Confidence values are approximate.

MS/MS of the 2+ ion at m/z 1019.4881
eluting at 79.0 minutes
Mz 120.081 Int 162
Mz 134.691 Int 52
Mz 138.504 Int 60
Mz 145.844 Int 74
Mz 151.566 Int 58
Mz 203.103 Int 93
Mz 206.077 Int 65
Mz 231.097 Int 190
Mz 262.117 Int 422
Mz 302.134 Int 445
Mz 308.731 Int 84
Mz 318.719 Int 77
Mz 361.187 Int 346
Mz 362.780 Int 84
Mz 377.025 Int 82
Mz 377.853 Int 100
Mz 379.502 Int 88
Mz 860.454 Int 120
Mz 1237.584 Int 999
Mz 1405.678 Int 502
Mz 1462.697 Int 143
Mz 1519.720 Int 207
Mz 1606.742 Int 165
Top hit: FNVASGGPAPESVTEAMFAR (fairly high, 90%)
Formula: C89H136N24O29S
Calculated mass: 2036.9626 Da
Share of listed intensity explained: 80%
Bond coverage: 7 of 19
From protein: phosphoglucomutase (alpha-D-glucose-1,6-bisphosphate-dependent) (THSYN_06570, A0A2K8U4Y8)
Order not shown by the fragments: F1-N2, P8-A9, P10-R20
Matched peaks:
m/z 1237.584: y11
m/z 1405.678: y13
m/z 302.134: int TEA
m/z 262.117: b2
m/z 361.187: b3
m/z 1519.720: y15
m/z 231.097: int TE
m/z 1606.742: y16
m/z 120.081: immonium F
m/z 1462.697: y14
m/z 203.103: int TE-28

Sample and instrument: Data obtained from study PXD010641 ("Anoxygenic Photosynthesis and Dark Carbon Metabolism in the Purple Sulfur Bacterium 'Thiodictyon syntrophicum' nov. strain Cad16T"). organism=Candidatus Thiodictyon syntrophicum str. Cad16. Experimental condition: strain: Cad16T; genome: GCA_002813775.1; material: cells from in situ dialysis bag culture; medium: autotrophic Pfennig's medium II; setting: Lake Cadagno chemocline, in situ. The protease here was trypsin. Spectra were recorded on Q Exactive using HCD fragmentation.